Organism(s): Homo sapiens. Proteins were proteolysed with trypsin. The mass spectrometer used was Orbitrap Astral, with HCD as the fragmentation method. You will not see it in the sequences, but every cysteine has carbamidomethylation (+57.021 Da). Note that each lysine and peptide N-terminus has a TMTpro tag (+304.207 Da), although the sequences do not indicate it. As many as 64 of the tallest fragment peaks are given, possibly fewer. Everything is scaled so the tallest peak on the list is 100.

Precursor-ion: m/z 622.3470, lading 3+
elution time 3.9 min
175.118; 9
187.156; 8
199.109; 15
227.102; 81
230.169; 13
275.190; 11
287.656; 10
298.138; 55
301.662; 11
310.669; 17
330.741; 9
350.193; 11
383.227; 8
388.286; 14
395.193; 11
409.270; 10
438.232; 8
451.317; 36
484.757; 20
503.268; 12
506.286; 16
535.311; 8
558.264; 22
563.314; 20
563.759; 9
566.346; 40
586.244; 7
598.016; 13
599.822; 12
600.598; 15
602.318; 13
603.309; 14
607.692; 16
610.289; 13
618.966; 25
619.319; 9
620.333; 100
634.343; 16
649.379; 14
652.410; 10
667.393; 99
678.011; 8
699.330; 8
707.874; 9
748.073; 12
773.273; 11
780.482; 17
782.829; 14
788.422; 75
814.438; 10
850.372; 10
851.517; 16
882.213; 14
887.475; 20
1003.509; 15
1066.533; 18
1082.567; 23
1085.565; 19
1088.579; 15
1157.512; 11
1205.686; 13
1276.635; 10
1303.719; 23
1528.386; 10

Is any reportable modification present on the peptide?
None to report.

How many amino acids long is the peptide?
A total of 13 residues.

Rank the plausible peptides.
1. SNGGPAPEAITDK (0.99)

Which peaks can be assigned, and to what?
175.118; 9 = ?
187.156; 8 = ?
199.109; 15 = ?
227.102; 81 = ?
230.169; 13 = ?
275.190; 11 = ?
287.656; 10 = ?
298.138; 55 = internal-APE
301.662; 11 = ?
310.669; 17 = ?
330.741; 9 = ?
350.193; 11 = ?
383.227; 8 = ?
388.286; 14 = ?
395.193; 11 = internal-PAPE
409.270; 10 = ?
438.232; 8 = ?
451.317; 36 = y1
484.757; 20 = ?
503.268; 12 = ?
506.286; 16 = b2
535.311; 8 = a3
558.264; 22 = ?
563.314; 20 = b3
563.759; 9 = ?
566.346; 40 = y2
586.244; 7 = ?
598.016; 13 = ?
599.822; 12 = ?
600.598; 15 = ?
602.318; 13 = b4-H2O
603.309; 14 = b4-NH3
607.692; 16 = ?
610.289; 13 = ?
618.966; 25 = ?
619.319; 9 = ?
620.333; 100 = b4
634.343; 16 = ?
649.379; 14 = y3-H2O
652.410; 10 = ?
667.393; 99 = y3
678.011; 8 = ?
699.330; 8 = ?
707.874; 9 = ?
748.073; 12 = ?
773.273; 11 = ?
780.482; 17 = y4
782.829; 14 = ?
788.422; 75 = b6
814.438; 10 = ?
850.372; 10 = ?
851.517; 16 = y5
882.213; 14 = ?
887.475; 20 = ?
1003.509; 15 = ?
1066.533; 18 = ?
1082.567; 23 = ?
1085.565; 19 = b9
1088.579; 15 = ?
1157.512; 11 = ?
1205.686; 13 = ?
1276.635; 10 = ?
1303.719; 23 = ?
1528.386; 10 = ?

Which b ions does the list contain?
b2, b3, b4, b6 and b9.